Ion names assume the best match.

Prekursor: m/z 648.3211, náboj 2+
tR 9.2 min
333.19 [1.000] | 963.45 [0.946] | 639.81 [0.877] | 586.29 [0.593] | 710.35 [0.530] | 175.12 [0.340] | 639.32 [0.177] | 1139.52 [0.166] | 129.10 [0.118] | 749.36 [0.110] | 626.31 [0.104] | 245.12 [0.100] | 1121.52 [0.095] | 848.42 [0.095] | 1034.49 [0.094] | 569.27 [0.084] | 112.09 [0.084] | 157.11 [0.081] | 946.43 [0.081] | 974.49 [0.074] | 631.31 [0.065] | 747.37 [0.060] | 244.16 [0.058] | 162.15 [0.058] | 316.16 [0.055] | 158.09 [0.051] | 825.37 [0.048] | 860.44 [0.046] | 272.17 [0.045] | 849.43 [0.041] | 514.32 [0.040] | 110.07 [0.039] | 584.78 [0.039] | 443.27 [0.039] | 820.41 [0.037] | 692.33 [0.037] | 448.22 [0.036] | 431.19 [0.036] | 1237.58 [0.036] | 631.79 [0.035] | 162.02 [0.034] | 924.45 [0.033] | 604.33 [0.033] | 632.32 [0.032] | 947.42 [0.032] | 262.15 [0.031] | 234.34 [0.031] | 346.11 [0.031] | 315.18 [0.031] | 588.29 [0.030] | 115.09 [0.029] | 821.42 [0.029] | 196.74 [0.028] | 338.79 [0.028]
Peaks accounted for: 175.12: y1; 262.15: y2; 333.19: y3; 448.22: y4; 710.35: y6; 825.37: y7; 924.45: y8; 1139.52: y11; 586.29: b6; 749.36: b7; 848.42: b8; 963.45: b9; 1034.49: b10; 1121.52: b11; 157.11: y1-H2O; 158.09: y1-NH3; 245.12: y2-NH3; 315.18: y3-H2O; 316.16: y3-NH3; 431.19: y4-NH3; 692.33: y6-H2O; 569.27: b6-NH3; 946.43: b9-NH3; 639.32: precursor-H2O++; 639.81: precursor-NH3++; 112.09: immonium R-NH3
Rank 1: RGGTVDYVDASR
Match confidence: very high
Mods: none
Elemental formula: C53H86N18O20
Monoisotopic mass: 1294.6266 Da
Error: +0.8 ppm
Explained intensity: 82%
Cleavages seen: 9 of 11
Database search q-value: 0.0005
Measured neutral mass: 1294.628 Da
Residues whose order the peaks leave open: G2-T4

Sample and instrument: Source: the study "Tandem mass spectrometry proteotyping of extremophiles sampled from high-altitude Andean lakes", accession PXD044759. Environmental isolates cultivated from high-altitude Andean lakes were identified by tandem mass spectrometry proteotyping and compared with 16S rRNA gene sequencing. This dataset holds the shotgun proteome of isolate SS13, a potential new genus related to Chromatiaceae/Alteromonadaceae, searched against a Rheinheimera pan-proteome and its own genome-derived database. Sample conditions: organism: unclassified Chromatiaceae bacterium; strain: isolate SS13; material: cells. Digestion was done with trypsin. Analysis was carried out on Q Exactive HF.